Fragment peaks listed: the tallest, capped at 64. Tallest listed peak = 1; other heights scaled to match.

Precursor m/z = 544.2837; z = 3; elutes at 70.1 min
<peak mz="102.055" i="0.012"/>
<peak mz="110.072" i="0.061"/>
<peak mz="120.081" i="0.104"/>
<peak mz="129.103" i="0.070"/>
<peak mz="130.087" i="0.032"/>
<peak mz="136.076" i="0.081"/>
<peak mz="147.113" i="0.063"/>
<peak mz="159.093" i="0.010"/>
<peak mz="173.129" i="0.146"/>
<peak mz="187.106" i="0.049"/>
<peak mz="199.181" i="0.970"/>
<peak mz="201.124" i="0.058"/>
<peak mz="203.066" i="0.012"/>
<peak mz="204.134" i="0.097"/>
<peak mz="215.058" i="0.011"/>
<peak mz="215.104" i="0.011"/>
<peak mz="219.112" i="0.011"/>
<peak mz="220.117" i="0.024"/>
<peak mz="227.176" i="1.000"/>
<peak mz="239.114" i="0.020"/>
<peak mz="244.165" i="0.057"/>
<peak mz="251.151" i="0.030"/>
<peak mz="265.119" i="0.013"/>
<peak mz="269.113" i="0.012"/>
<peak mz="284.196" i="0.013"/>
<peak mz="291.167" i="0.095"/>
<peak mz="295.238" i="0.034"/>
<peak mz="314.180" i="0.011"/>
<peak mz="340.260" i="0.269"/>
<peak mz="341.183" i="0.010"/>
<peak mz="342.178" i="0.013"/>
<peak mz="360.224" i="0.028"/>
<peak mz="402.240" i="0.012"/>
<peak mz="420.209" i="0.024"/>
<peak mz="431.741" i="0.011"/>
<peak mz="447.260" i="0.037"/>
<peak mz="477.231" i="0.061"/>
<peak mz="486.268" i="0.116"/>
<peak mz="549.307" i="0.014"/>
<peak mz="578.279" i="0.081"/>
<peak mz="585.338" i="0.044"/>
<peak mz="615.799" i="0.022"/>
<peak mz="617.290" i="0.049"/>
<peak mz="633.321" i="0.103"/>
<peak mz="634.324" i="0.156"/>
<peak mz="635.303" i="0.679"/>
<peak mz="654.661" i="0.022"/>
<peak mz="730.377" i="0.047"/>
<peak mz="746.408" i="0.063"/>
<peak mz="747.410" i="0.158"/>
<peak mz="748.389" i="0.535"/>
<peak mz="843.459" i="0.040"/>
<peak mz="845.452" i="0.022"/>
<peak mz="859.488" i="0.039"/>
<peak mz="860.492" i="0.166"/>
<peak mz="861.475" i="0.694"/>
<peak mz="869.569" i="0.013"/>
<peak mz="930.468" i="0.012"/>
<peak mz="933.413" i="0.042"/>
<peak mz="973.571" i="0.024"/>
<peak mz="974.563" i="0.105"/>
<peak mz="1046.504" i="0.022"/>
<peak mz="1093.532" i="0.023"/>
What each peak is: 102.055 (E immonium), 110.072 (H immonium), 129.103 (y1-H2O), 130.087 (y1-NH3), 136.076 (Y immonium), 147.113 (y1), 173.129 (a2), 201.124 (b2), 244.165 (y2), 341.183 (y3-NH3), 342.178 (b6-H2O++), 486.268 (y5), 585.338 (y6), 615.799 (y11++), 930.468 (y9), 933.413 (b8), 1046.504 (b9), 1093.532 (y10)
Possible peptides:
1. SLVTHYCELVGANPK 90%
Chemical formula: C72H115N19O22S
Theoretical neutral mass: 1629.8185 Da
Mass error: +6.6 ppm
Bond coverage: 9 of 14
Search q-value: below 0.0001
Protein match: N-terminal kinase-like protein (Scyl1, Q9EQC5)
Taxon: Mus musculus
Neutral mass: 1629.829 Da
Order not shown by the fragments: S1-L2, V3-T4, C7-E8, G11-N13

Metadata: Source species: Mus musculus. The peptides result from digestion with trypsin. Acquisition: HCD on Q Exactive HF.